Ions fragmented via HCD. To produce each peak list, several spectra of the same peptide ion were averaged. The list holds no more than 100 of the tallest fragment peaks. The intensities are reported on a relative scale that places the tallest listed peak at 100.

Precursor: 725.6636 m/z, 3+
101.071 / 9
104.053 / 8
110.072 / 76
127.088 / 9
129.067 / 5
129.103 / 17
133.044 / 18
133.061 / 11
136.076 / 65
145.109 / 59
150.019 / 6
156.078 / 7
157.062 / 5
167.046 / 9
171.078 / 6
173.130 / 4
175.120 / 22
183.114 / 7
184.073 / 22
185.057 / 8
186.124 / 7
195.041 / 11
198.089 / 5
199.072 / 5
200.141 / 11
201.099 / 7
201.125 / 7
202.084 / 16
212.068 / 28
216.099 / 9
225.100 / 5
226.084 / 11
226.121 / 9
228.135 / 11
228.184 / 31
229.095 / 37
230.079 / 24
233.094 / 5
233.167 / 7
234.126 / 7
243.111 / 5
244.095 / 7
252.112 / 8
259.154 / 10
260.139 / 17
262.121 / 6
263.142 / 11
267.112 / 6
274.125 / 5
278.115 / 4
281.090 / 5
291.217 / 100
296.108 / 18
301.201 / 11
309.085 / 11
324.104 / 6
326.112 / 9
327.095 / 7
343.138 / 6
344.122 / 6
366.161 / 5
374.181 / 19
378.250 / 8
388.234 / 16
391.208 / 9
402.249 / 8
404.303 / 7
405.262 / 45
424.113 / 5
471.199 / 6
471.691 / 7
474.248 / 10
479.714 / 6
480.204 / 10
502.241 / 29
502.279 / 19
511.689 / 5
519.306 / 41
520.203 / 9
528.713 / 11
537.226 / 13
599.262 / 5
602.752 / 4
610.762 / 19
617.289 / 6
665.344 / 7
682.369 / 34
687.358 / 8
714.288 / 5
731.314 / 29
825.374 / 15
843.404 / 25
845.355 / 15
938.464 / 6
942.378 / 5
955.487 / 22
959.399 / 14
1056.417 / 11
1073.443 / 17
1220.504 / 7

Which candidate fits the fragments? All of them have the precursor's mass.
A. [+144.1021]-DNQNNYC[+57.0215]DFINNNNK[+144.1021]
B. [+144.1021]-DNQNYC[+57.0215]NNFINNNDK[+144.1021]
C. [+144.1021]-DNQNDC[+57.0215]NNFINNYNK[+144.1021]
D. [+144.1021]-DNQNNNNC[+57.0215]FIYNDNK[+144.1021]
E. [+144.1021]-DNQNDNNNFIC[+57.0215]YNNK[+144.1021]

Answer: E, [+144.1021]-DNQNDNNNFIC[+57.0215]YNNK[+144.1021]. In terms of matched b and y ions, the counts are 6 for A, 4 for B, 7 for C, 5 for D and 13 for E.

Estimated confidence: 0.99
Ion assignments: 291.22 -> y1; 136.08 -> imm. Y; 145.11 -> cleaved tag; 405.26 -> y2; 519.31 -> y3; 682.37 -> y4; 731.31 -> b5; 502.24 -> b3; 955.49 -> y6; 502.28 -> y3-NH3; 374.18 -> b2; 133.04 -> imm. C(cam); 260.14 -> b1; 1073.44 -> b8; 388.23 -> y2-NH3; 845.36 -> b6; 825.37 -> y5-NH3; 959.40 -> b7; 1056.42 -> b8-NH3; 474.25 -> a3; 101.07 -> imm. Q; 665.34 -> y4-NH3; 1220.50 -> b9; 344.12 -> internal NDN; 343.14 -> internal NNN; 938.46 -> y6-NH3; 942.38 -> b7-NH3; 714.29 -> b5-NH3; 599.26 -> b4-NH3